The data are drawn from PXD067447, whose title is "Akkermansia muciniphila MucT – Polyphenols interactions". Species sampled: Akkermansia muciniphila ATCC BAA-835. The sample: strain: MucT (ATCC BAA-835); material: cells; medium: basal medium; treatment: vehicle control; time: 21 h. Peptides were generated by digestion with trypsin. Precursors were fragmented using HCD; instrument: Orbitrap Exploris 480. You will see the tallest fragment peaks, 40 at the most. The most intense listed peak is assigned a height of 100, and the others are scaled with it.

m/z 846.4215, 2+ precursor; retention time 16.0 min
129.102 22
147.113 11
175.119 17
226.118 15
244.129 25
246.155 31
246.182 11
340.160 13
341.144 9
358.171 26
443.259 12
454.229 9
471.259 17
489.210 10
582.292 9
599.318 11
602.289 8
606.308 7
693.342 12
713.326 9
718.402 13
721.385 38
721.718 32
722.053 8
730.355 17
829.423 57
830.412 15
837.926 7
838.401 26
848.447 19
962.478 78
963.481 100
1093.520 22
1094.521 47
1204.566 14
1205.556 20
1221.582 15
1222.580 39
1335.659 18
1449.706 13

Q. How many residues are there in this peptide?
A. Peptide length = 16 residues.

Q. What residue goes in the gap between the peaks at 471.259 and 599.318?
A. Difference 128.059, in line with glutamine (Q) (residue mass 128.059).

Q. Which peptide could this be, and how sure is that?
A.
  DKNIQMPTASSSGEVK: 99%

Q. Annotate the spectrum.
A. y1-H2O = 129.102; y1 = 147.113; b2-H2O = 226.118; b2 = 244.129; y2 = 246.182; b3-H2O = 340.160; b3-NH3 = 341.144; b3 = 358.171; a4 = 443.259; b4-NH3 = 454.229; b4 = 471.259; b5-NH3 = 582.292; b5 = 599.318; y12-H2O(2+) = 602.289; y6 = 606.308; y7 = 693.342; b6-NH3 = 713.326; b6 = 730.355; y10 = 962.478; y11 = 1093.520; y12-NH3 = 1204.566; y12 = 1221.582